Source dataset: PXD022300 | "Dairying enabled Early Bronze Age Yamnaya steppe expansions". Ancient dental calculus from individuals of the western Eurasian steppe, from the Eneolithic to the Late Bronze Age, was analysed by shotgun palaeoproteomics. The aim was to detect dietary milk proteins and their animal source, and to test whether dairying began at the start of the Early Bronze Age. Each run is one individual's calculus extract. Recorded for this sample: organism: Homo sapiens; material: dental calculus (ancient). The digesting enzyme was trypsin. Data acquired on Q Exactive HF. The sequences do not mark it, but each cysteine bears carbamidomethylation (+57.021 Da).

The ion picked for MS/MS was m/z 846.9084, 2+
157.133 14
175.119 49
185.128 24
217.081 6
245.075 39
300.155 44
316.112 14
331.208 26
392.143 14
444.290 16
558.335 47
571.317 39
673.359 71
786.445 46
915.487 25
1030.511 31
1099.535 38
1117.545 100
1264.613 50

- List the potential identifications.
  {"LMAEFADELDNLGVR": "90%"}

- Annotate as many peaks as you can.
  175.12: y1; 217.08: internal DE-CO; 245.08: internal DE; 316.11: internal ADE; 331.21: y3; 444.29: y4; 558.34: y5; 673.36: y6; 786.45: y7; 915.49: y8; 1030.51: y9

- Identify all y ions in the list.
  y1, y3, y4, y5, y6, y7, y8 and y9.

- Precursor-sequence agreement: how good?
  The expected m/z is 846.9167, making the error -9.8 ppm.